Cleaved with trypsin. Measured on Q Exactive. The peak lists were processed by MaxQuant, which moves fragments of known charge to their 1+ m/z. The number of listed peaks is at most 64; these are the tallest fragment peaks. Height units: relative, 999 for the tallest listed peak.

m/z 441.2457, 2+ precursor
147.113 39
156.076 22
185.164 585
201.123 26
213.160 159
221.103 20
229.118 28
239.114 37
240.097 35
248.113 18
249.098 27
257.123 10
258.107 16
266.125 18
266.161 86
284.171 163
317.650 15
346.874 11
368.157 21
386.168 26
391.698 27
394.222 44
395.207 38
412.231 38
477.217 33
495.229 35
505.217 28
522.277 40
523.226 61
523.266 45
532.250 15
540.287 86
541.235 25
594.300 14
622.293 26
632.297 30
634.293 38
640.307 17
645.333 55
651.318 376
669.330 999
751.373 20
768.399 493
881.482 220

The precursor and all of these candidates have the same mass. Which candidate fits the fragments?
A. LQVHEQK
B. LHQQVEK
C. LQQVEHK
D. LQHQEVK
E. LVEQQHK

Option E. Matches (b and y ions) = 2 for A, 2 for B, 3 for C, 2 for D and 7 for E.

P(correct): 99%
Assignments: 147.113 -> y1; 185.164 -> a2; 201.123 -> internal-VE-CO; 213.160 -> b2; 229.118 -> internal-VE; 240.097 -> internal-EQ-H2O; 257.123 -> internal-QQ; 258.107 -> internal-EQ; 266.125 -> internal-QH; 266.161 -> y2-H2O; 284.171 -> y2; 368.157 -> internal-EQQ-H2O; 386.168 -> internal-EQQ; 394.222 -> y3-H2O; 395.207 -> y3-NH3; 412.231 -> y3; 522.277 -> y4-H2O; 523.226 -> internal-EQQH; 523.266 -> y4-NH3; 540.287 -> y4; 651.318 -> y5-H2O; 669.330 -> y5; 751.373 -> y6-NH3; 768.399 -> y6; 881.482 -> precursor